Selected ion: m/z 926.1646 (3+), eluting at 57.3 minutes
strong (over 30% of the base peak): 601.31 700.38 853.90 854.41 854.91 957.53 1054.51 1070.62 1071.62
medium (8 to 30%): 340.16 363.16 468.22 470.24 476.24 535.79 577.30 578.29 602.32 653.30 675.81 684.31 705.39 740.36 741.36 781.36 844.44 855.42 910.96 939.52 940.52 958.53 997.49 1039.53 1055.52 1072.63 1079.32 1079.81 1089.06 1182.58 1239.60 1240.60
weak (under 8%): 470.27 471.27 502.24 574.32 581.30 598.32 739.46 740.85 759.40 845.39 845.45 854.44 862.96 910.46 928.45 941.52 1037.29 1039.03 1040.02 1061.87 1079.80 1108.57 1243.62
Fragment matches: 363.16 is y3; 476.24 is y4; 502.24 is b5; 535.79 is b11++; 577.30 is y5; 601.31 is b6; 602.32 is b6 isotope; 684.31 is y12++; 700.38 is b7; 705.39 is b14++; 739.46 is b8-H2O; 740.36 is y6; 740.85 is y13++; 844.44 is b9; 845.39 is b9 isotope; 853.90 is y15++; 910.96 is y16++; 939.52 is b10-H2O; 940.52 is b10-H2O isotope; 957.53 is b10; 958.53 is b10 isotope; 997.49 is y8; 1039.53 is y19++; 1054.51 is y9; 1055.52 is y9 isotope; 1070.62 is b11; 1071.62 is b11 isotope; 1089.06 is y20++; 1182.58 is y10; 1239.60 is y11; 1240.60 is y11 isotope
What it could be: {"LAM(+15.99)LGVVGSLIPELQGQGAWYTLSEK": "very high, 99%"}
Modifications: oxidation on M3
Elemental formula: C126H202N30O38S
Theoretical neutral mass: 2775.4517 Da
Mass error: +7.3 ppm
Share of listed intensity explained: 62%
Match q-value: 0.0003
Observed mass: 2775.472 Da
Order not shown by the fragments: L1-G5, G8-S9, P12-E13, A19-W20, S24-K26

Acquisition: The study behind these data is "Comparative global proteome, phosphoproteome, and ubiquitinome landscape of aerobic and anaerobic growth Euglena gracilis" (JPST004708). The specimen is from Euglena gracilis. The sample: strain: NIES-48; material: cells; treatment: anaerobic (sealed, dark, no shaking, 2 days); medium: nitrogen-free modified Cramer-Myers medium pH 3.5; extract: K-epsilon-GG ubiquitin remnant peptide enrichment; method: timsTOF HT, 60 min gradient, DDA. The proteins were cleaved with trypsin. Fragments were measured at unit resolution, so match them within 0.5 m/z.